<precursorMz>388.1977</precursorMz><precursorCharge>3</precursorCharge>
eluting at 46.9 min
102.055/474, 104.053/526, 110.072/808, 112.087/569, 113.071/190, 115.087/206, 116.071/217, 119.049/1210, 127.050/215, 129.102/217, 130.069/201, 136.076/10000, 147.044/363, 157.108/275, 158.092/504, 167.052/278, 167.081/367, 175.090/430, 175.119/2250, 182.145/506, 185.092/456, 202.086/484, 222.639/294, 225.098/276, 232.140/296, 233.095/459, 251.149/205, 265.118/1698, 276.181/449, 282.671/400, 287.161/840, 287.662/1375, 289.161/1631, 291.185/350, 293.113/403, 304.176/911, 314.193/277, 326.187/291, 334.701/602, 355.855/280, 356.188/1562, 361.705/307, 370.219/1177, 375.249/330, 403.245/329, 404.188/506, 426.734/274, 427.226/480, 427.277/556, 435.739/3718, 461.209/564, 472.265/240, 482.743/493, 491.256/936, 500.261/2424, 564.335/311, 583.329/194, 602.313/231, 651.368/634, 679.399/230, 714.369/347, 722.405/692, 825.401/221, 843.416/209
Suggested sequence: YEMASHLRR
Est. probability: 99%
Modifications: none; Calculated monoisotopic mass: 1161.5713 Da; Precursor error: -0.0 ppm; Protein: Profilin-1 (PFN1, P07737); Species: Homo sapiens
Peak identities:
imm E: 102.06
imm M: 104.05
imm H: 110.07
imm R-NH3: 112.09
imm Y: 136.08
y1-H2O: 157.11
y1-NH3: 158.09
y1: 175.12
int SH: 225.10
int HL: 251.15
a2: 265.12
y4-NH3²⁺: 282.67
y4²⁺: 291.19
b2: 293.11
y2-NH3: 314.19
y5-NH3²⁺: 326.19
y5²⁺: 334.70
y6-NH3²⁺: 361.71
y6²⁺: 370.22
y7-H2O²⁺: 426.73
y7-NH3²⁺: 427.23
y3-NH3: 427.28
y7²⁺: 435.74
y8-H2O²⁺: 491.26
y8²⁺: 500.26
y4-NH3: 564.34
y5-NH3: 651.37
y6-NH3: 722.41

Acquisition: Taxonomy: Homo sapiens. SILAC-labelled cell lysates mixed 1:1:1, LysC/trypsin digestion, TiO2 phosphopeptide enrichment (three rounds); nanoLC C18 50 cm, 250 min gradient, Q Exactive DDA Top10 (phospho) or Top12 (proteome); MaxQuant. Sample details: strain: HCT116; material: cells; medium: SILAC RPMI 1640 with dialysed fetal bovine serum; extract: TiO2 phosphopeptide enrichment; method: triple SILAC, Q Exactive DDA Top10 phosphoproteome. Fragmentation: HCD.